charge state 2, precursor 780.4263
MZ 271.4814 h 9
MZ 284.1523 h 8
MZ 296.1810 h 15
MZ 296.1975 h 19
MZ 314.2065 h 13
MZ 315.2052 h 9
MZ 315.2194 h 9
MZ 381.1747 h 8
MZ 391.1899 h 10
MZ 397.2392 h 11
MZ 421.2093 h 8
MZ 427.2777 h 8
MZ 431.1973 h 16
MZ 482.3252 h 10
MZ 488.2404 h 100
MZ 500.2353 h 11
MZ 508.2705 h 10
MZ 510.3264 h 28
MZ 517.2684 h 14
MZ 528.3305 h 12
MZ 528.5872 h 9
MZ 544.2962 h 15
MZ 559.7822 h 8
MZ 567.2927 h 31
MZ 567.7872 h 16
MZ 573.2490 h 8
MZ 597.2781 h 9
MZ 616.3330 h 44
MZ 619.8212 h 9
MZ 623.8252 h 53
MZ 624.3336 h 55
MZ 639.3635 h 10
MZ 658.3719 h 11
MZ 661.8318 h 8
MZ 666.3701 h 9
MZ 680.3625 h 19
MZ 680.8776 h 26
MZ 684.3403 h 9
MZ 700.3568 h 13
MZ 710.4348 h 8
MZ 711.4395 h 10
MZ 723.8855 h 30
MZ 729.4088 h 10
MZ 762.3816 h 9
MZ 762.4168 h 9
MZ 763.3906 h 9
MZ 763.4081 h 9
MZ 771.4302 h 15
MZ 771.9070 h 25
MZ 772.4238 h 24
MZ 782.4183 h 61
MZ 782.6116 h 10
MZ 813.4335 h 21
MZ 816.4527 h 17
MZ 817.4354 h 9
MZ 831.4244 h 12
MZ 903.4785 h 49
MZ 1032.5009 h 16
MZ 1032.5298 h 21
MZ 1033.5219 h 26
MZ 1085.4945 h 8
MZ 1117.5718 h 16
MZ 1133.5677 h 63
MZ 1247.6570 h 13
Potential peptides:
1. ISLLTESSLKPTDR | 0.99
Bonds covered: 11 of 13; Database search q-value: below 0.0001; Peptide ends: one end was not made by the enzyme
Identified fragments: {"391.19": "y3", "488.24": "y4", "616.33": "y5", "729.41": "y6", "816.45": "y7", "903.48": "y8", "1032.53": "y9", "1133.57": "y10", "567.29": "y10++", "623.83": "y11++", "680.36": "y12++", "723.89": "y13++", "314.21": "b3", "528.33": "b5", "831.42": "b8", "296.20": "b3-H2O", "510.33": "b5-H2O", "639.36": "b6-H2O", "813.43": "b8-H2O", "771.43": "precursor-H2O++", "771.91": "precursor-NH3++"}

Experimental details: The sample: organism: Macaca fascicularis; material: sperm. The digestion used trypsin. Spectrometer: timsTOF Pro.